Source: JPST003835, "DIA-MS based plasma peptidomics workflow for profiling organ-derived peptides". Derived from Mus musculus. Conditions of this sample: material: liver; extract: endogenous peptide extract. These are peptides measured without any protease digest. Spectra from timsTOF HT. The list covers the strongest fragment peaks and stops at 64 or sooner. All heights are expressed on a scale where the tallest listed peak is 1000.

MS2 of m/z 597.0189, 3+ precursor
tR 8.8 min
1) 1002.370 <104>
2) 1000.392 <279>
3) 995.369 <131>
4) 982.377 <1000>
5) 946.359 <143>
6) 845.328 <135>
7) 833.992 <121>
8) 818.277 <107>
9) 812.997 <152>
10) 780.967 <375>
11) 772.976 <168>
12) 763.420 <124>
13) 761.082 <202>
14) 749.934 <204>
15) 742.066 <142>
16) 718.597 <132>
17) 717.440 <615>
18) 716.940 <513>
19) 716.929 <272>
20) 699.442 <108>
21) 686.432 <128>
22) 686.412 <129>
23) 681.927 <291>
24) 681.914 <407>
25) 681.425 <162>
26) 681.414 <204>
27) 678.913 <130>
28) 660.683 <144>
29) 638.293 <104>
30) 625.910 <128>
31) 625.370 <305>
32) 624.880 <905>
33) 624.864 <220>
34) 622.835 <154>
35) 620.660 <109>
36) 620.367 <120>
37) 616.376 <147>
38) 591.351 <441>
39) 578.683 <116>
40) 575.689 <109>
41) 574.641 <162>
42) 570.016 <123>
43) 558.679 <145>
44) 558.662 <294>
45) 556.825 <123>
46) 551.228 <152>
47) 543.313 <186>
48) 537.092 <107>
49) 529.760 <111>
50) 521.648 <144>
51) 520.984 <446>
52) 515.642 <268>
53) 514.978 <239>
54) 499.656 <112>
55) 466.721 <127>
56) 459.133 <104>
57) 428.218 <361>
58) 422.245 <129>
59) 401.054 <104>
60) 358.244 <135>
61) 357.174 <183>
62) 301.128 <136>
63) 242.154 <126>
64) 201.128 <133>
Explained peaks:
- 422.245: y3 +KKM(ox)
- 624.880: y11++
- 681.414: y12++ +L
- 716.940: y13++ +A
- 780.967: y14++ +Q
- 520.984: y14+++
- 558.679: y15+++ +L
- 357.174: b3 +DLQ
- 428.218: b4 +A
- 620.367: b12++
- 358.244: y3-CH4SO
- 575.689: prec-CH4SO+++
- 591.351: prec-NH3+++
- 717.440: y13++ isotope
Candidate sequences:
#1 DLQALGSKVKAQKKKM(ox) 90%
Error: +3.2 ppm; Backbone bonds with an ion: 7 of 15; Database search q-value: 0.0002; Observed mass: 1788.035 Da; Order not fixed by the main ion series: G6-Q12, K14-M16